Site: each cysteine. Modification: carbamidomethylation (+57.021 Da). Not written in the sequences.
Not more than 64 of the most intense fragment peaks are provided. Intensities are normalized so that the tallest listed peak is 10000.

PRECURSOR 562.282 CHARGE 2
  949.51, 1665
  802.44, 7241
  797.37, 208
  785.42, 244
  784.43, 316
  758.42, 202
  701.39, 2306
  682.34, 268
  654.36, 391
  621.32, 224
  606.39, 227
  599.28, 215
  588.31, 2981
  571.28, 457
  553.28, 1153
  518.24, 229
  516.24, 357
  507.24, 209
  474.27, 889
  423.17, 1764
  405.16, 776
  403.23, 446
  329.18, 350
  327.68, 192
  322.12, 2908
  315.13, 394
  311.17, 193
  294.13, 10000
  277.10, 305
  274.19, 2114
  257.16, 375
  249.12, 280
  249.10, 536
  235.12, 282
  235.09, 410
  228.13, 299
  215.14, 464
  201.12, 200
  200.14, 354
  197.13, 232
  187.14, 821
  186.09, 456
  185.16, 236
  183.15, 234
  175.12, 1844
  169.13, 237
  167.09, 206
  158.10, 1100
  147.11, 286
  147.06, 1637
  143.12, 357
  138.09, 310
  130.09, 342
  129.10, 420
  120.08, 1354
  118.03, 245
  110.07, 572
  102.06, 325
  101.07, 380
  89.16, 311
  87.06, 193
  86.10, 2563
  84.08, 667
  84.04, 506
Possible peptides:
1) (carb)-MFTINAEVR (confidence 0.85)
Chemical formula: C48H78N14O15S | Calculated monoisotopic mass: 1122.5492 Da | Intensity explained: 82% | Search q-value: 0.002 | Observed mass: 1122.549 Da | Stretches of unproven order: none
Fragment annotation: imm E-18 84.04, imm L/I 86.10, imm N 87.06, imm E 102.06, imm F 120.08, a(1) 147.06, y(1) 175.12, int. NA 186.09, int. TI-28 187.14, int. TI-18 197.13, int. IN-28 200.14, int. TI 215.14, int. IN 228.13, int. FT 249.12, y(2)-17 257.16, y(2) 274.19, a(2) 294.13, int. TIN-18 311.17, int. NAE 315.13, b(2) 322.12, int. TIN 329.18, y(3) 403.23, b(3)-18 405.16, b(3) 423.17, y(4) 474.27, b(4)-18 518.24, parent-18^2+ 553.28, y(5)-17 571.28, y(5) 588.31, y(6) 701.39, y(7)-18 784.43, y(7) 802.44, y(8) 949.51

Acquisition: Sample conditions: method: data-dependent acquisition. Protease for the digest: trypsin. Fragmented by HCD.